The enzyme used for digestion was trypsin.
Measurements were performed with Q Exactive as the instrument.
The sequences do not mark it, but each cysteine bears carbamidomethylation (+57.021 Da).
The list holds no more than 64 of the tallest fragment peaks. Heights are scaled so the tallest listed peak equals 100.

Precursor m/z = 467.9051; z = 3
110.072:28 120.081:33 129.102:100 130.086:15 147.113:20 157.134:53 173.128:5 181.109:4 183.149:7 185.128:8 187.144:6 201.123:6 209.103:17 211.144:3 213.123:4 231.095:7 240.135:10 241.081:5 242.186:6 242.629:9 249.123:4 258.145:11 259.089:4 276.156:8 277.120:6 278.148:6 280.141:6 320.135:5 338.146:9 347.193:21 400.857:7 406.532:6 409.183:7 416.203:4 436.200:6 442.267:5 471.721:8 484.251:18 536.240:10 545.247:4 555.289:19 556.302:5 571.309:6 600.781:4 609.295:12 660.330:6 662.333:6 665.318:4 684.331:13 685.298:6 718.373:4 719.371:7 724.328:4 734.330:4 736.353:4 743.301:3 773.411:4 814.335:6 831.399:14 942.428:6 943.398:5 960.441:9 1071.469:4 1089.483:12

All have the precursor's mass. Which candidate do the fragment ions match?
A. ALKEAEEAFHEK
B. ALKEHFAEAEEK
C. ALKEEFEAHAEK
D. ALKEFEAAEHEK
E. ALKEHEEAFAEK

ALKEEFEAHAEK, choice C. Matched b and y ions by option: 8 for A, 8 for B, 18 for C, 10 for D and 9 for E.

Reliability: 99%
Peak assignments: 147.113 [y1]; 276.156 [y2]; 347.193 [y3]; 484.251 [y4]; 242.629 [y4(2+)]; 555.289 [y5]; 278.148 [y5(2+)]; 684.331 [y6]; 831.399 [y7]; 416.203 [y7(2+)]; 960.441 [y8]; 1089.483 [y9]; 545.247 [y9(2+)]; 609.295 [y10(2+)]; 406.532 [y10(3+)]; 185.128 [b2]; 442.267 [b4]; 571.309 [b5]; 718.373 [b6]; 129.102 [y1-18]; 130.086 [y1-17]; 258.145 [y2-18]; 942.428 [y8-18]; 471.721 [y8-18(2+)]; 1071.469 [y9-18]; 536.240 [y9-18(2+)]; 600.781 [y10-17(2+)]; 213.123 [b4-17(2+)]; 157.134 [a2]; 181.109 [int AH-28]; 209.103 [int AH]; 242.186 [int LK]; 249.123 [int EF-28]; 277.120 [int EF]; 280.141 [int AHA]; 320.135 [int EAH-18]; 338.146 [int EAH]; 409.183 [int EAHA]; 110.072 [H immonium]; 120.081 [F immonium]